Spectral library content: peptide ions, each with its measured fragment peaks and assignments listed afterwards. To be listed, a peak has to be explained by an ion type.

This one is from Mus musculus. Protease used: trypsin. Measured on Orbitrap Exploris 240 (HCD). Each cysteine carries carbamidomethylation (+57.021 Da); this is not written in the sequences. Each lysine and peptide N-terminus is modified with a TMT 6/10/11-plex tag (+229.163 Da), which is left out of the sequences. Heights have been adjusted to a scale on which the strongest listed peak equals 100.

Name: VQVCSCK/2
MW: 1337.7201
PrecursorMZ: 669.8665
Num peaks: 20
133.0428 11 Imm-C(cam)
230.1697 100 whole tag
301.2431 18 a1
329.2382 26 b1
376.2754 30 y1
429.3006 2 a2
457.2967 30 b2
528.3686 6 a3
536.3051 9 y2
556.3653 9 b3
623.3386 12 y3
661.3553 6 prec-NH3++
783.3679 26 y4
803.4310 4 b5
882.4370 16 y5
935.4645 3 a6
963.4589 4 b6
992.4859 3 y6-H2O
993.4727 5 y6-NH3
1010.4955 22 y6
Match confidence: confident, 99%

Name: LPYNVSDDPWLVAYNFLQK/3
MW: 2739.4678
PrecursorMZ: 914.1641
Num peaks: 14
120.0806 100 Imm-F
136.0756 32 Imm-Y
159.0915 11 Imm-W
230.1692 89 whole tag
376.2764 41 y1
504.3322 16 y2
603.3784 10 b3
617.4185 17 y3
717.4097 15 b4
764.4852 13 y4
816.4841 20 b5
1112.6293 13 y7
1133.5656 52 b8
1191.0894 10 y18-NH3++
Match confidence: confident, 99%

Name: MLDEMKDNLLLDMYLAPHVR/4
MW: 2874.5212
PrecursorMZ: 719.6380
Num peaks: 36
110.0711 23 Imm-H
136.0755 75 Imm-Y
175.1186 28 y1
201.1227 7 internal LD-CO
206.1268 6 y3++
229.1180 7 internal LD
230.1696 28 whole tag
235.1185 15 internal PH
247.0743 5 internal DM
254.6529 19 y4++
274.1870 5 y2
290.1711 6 y5++
361.2104 8 b1
394.2173 7 y3-NH3
411.2456 5 y3
491.2717 13 y4-NH3
508.2982 68 y4
579.3353 57 y5
587.3346 5 internal KDN
589.3213 21 b3
594.8285 4 b6-H2O++
603.8345 18 b6++
661.3477 42 b7++
692.4192 58 y6
774.9111 76 b9++
831.4539 46 b10++
855.4833 34 y7
887.9959 6 b11++
888.4980 11 b11++ isotope
936.9996 5 b12-NH3++
937.5000 7 b12-NH3++ isotope
945.5085 100 b12++
986.5217 22 y8
1011.0311 12 b13++
1101.5496 25 y9
1214.6332 15 y10
Match confidence: confident, 99%

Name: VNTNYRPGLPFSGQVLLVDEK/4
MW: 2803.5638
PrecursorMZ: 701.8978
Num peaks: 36
120.0806 10 Imm-F
136.0755 14 Imm-Y
145.0604 4 internal SG
185.1644 7 internal VL-CO
186.0868 4 internal GQ
199.1802 6 internal LL-CO
213.1593 3 internal VL
217.1331 3 internal PF-CO
227.1748 3 internal LL
230.1695 47 whole tag
245.1277 3 internal PF
273.1186 3 internal SGQ
329.2383 2 b1
376.2751 43 y1
487.3070 6 y2-H2O
489.2707 4 b6++
505.3177 35 y2
517.2405 3 internal PFSGQ
566.3104 3 b8++
602.3337 2 y3-H2O
620.3443 60 y3
622.8495 52 b9++
671.3769 4 b10++
719.4122 43 y4
744.9097 26 b11++
779.4224 3 b12-H2O++
788.4261 17 b12++
816.9368 23 b13++
832.4966 24 y5
880.9664 100 b14++
930.5007 37 b15++
945.5788 9 y6
960.5084 4 b6-NH3
987.0433 16 b16++
1027.6210 10 y7-NH3
1227.6599 3 b9-NH3
Match confidence: confident, 99%

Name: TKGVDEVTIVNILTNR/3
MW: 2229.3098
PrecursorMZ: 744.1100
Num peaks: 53
112.0866 3 Imm-R-NH3
158.0919 3 y1-NH3
175.1186 20 y1
187.1437 6 internal TI-CO
200.1390 3 internal NI-CO
214.1181 5 internal VN
215.1384 4 internal TI
228.1338 3 internal NI
230.1696 23 whole tag
272.1347 5 y2-NH3
289.1611 4 y2
303.2220 2 a1
327.2021 6 internal IVN
331.2169 4 b1
344.7410 5 b2++
373.1820 5 y3-NH3
373.2508 5 b3++
390.2089 8 y3
422.7857 11 b4++
480.2990 100 b5++
486.2661 4 y4-NH3
503.2926 16 y4
544.8201 72 b6++
594.3542 38 b7++
616.3766 10 y5
635.8727 43 b8-H2O++
644.8780 69 b8++
692.4146 18 b9-H2O++
701.4196 29 b9++
713.3923 5 y6-NH3
730.4193 37 y6
738.1052 11 prec-H2O+++
738.4368 18 prec-NH3+++
750.9539 21 b10++
798.9703 2 b11-H2O++
807.9753 22 b11++
812.4586 3 y7-NH3
829.4874 45 y7
864.5172 3 b12++
942.5712 20 y8
950.5543 6 y15++
959.5905 9 b5
1043.6191 37 y9
1088.6342 8 b6
1142.6876 12 y10
1187.7047 5 b7
1253.7188 4 y11-H2O
1270.7379 4 b8-H2O
1271.7302 31 y11
1288.7531 5 b8
1386.7556 11 y12
1401.8396 2 b9
1542.8464 6 y14
Match confidence: confident, 99%

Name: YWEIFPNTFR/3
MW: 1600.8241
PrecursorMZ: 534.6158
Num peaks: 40
112.0869 1 Imm-R-NH3
120.0806 100 Imm-F
158.0920 2 y1-NH3
159.0913 1 Imm-W
175.1186 10 y1
184.1078 2 internal PN-CO
212.1026 8 internal PN
216.0973 2 internal NT
217.1333 1 internal FP-CO
221.1282 2 internal TF-CO
230.1697 9 whole tag
245.1277 1 internal FP
249.1229 1 internal TF
295.1399 2 internal PNT-H2O
305.1605 3 y2-NH3
308.6630 2 y5-H2O++
309.1545 3 y5-NH3++
313.1502 5 internal PNT
317.6684 11 y5++
322.1871 3 y2
365.2379 4 a1
393.2329 19 b1
406.2076 2 y3-NH3
423.2344 6 y3
460.2192 2 internal FPNT
520.2498 6 y4-NH3
537.2770 19 y4
551.3191 4 a2
579.3132 18 b2
616.3186 2 y5-H2O
617.3024 7 y5-NH3
634.3294 70 y5
680.3589 18 a3
708.3538 95 b3
764.3685 2 y6-NH3
781.3974 12 y6
793.4431 7 a4
821.4380 22 b4
894.4808 2 y7
968.5048 1 b5
Match confidence: confident, 99%